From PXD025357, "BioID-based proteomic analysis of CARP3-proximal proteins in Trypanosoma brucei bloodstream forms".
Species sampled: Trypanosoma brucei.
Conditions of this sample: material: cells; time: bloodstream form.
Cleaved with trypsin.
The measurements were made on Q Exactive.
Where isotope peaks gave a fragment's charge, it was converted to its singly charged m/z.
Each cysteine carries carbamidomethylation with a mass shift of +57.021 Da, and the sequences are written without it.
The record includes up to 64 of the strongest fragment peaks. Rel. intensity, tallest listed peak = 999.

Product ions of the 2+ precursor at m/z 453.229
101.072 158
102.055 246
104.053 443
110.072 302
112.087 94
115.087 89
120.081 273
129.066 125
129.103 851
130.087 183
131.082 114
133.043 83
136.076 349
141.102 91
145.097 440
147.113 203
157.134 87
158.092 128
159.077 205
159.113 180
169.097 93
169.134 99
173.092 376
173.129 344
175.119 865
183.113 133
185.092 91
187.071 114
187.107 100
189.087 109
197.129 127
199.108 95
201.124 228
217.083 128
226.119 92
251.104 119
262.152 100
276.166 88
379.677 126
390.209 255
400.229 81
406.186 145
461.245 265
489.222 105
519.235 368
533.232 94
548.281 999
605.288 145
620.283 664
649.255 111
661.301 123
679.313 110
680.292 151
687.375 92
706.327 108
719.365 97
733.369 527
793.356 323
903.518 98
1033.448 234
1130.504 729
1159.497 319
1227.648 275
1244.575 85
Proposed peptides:
1. TALTCSPR | 98%
PTMs: only the fixed ones
Formula: C36H64N12O13S
Matched intensity: 24%
Cleavages seen: 4 of 7
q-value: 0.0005
Taxon: Trypanosoma brucei
Precursor neutral mass: 904.443 Da
Assigned peaks:
101.072 158 unknown
102.055 246 unknown
104.053 443 unknown
110.072 302 unknown
112.087 94 Imm-R-NH3
115.087 89 unknown
120.081 273 unknown
129.066 125 unknown
129.103 851 unknown
130.087 183 unknown
131.082 114 unknown
133.043 83 Imm-C(cam)
136.076 349 unknown
141.102 91 unknown
145.097 440 a2
147.113 203 unknown
157.134 87 unknown
158.092 128 y1-NH3
159.077 205 unknown
159.113 180 unknown
169.097 93 unknown
169.134 99 unknown
173.092 376 b2
173.129 344 unknown
175.119 865 y1
183.113 133 unknown
185.092 91 unknown
187.071 114 unknown
187.107 100 unknown
189.087 109 unknown
197.129 127 unknown
199.108 95 unknown
201.124 228 unknown
217.083 128 unknown
226.119 92 unknown
251.104 119 unknown
262.152 100 unknown
276.166 88 unknown
379.677 126 unknown
390.209 255 unknown
400.229 81 unknown
406.186 145 unknown
461.245 265 unknown
489.222 105 unknown
519.235 368 y4
533.232 94 unknown
548.281 999 unknown
605.288 145 unknown
620.283 664 y5
649.255 111 unknown
661.301 123 unknown
679.313 110 unknown
680.292 151 unknown
687.375 92 unknown
706.327 108 unknown
719.365 97 unknown
733.369 527 y6
793.356 323 unknown
903.518 98 unknown
1033.448 234 unknown
1130.504 729 unknown
1159.497 319 unknown
1227.648 275 unknown
1244.575 85 unknown